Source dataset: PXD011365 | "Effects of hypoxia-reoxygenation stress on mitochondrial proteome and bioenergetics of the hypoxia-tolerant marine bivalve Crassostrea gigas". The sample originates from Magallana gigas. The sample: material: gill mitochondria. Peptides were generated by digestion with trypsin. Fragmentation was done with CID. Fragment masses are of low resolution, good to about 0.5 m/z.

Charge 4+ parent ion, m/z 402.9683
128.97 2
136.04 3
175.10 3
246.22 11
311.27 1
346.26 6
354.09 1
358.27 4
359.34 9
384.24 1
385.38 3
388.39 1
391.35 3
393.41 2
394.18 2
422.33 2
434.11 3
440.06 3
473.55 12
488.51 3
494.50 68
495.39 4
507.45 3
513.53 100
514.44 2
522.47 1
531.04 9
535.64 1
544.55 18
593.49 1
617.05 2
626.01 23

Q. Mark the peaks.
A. {"136.04": "Imm-Y", "175.10": "y1", "246.22": "y2", "359.34": "y3", "440.06": "y11^3+", "473.55": "y8^2+", "494.50": "y12^3+", "513.53": "y13^3+", "531.04": "y9^2+", "544.55": "b10^2+", "626.01": "b11^2+"}

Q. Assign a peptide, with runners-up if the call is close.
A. AGYEKDGRPLYIAR
Confidence in the match: 99%

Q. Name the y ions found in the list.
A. y1, y2, y3, y8, y9, y11, y12 and y13.